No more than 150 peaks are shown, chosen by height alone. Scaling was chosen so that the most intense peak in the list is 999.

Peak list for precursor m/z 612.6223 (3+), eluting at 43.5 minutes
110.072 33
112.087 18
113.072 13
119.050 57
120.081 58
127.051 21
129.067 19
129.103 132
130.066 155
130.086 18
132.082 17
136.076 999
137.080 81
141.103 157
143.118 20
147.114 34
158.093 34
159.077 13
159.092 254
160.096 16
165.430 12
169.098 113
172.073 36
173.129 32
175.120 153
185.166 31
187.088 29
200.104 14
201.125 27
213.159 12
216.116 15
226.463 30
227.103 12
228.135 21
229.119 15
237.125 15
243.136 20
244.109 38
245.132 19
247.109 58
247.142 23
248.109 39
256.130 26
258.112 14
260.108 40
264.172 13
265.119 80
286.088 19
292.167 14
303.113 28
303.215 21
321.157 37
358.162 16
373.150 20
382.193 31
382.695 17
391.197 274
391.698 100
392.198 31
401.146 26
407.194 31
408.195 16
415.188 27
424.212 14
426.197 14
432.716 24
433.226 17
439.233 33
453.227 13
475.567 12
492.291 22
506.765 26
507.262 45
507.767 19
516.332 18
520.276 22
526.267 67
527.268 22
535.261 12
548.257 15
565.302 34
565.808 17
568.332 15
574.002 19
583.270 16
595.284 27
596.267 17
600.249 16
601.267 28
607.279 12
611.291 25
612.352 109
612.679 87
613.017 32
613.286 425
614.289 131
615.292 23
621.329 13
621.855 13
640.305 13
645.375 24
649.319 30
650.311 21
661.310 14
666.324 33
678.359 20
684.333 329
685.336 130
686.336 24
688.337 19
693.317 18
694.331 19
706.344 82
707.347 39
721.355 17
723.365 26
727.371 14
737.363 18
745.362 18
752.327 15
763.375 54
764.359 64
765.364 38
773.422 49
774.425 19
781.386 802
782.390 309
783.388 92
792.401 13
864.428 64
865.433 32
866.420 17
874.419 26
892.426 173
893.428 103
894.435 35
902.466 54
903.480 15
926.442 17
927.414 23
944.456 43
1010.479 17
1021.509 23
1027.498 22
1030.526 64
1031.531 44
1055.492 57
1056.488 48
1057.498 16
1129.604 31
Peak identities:
immonium R-NH3: 112.087
immonium Y: 136.076
immonium Y iso1: 137.080
internal PA-CO: 141.103
y1-NH3: 158.093
internal AS: 159.077
immonium W: 159.092
immonium W iso1: 160.096
internal PA: 169.098
y1: 175.120
internal DL-CO: 201.125
internal GW-CO: 216.116
internal DL: 229.119
internal TY-CO: 237.125
internal LE: 243.136
internal GW: 244.109
internal TY-H2O: 247.109
internal PAS: 256.130
a2: 264.172
internal TY: 265.119
b2: 292.167
y2-NH3: 321.157
internal DLE: 358.162
internal EGW: 373.150
y7-H2O^2+: 382.193
y7-H2O^2+ iso1: 382.695
y7^2+: 391.197
y7^2+ iso1: 391.698
y7^2+ iso2: 392.198
b3: 407.194
b3 iso1: 408.195
y3: 439.233
b4: 520.276
y4: 526.267
y4 iso1: 527.268
y5-H2O: 595.284
y5-NH3: 596.267
internal PASSTY: 607.279
a5: 621.329
b5: 649.319
y6-H2O: 666.324
y6: 684.333
y6 iso1: 685.336
y6 iso2: 686.336
b6-H2O: 688.337
b6: 706.344
b6 iso1: 707.347
y7-H2O: 763.375
y7-NH3: 764.359
y7-NH3 iso1: 765.364
y7: 781.386
y7 iso1: 782.390
y7 iso2: 783.388
a7: 864.428
a7 iso1: 865.433
b7-H2O: 874.419
b7: 892.426
b7 iso1: 893.428
b7 iso2: 894.435
y8-H2O: 926.442
y8-NH3: 927.414
y8: 944.456
a8: 1027.498
b8: 1055.492
b8 iso1: 1056.488
b8 iso2: 1057.498
Candidate: KYDLEGWYPASSTYR
Certainty: very high
PTMs: none | Chemical formula: C85H118N20O26 | Monoisotopic mass: 1834.8526 Da | Matched intensity: 66%

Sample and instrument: The peptides come from proteins digested with trypsin. The data were collected using HCD fragmentation.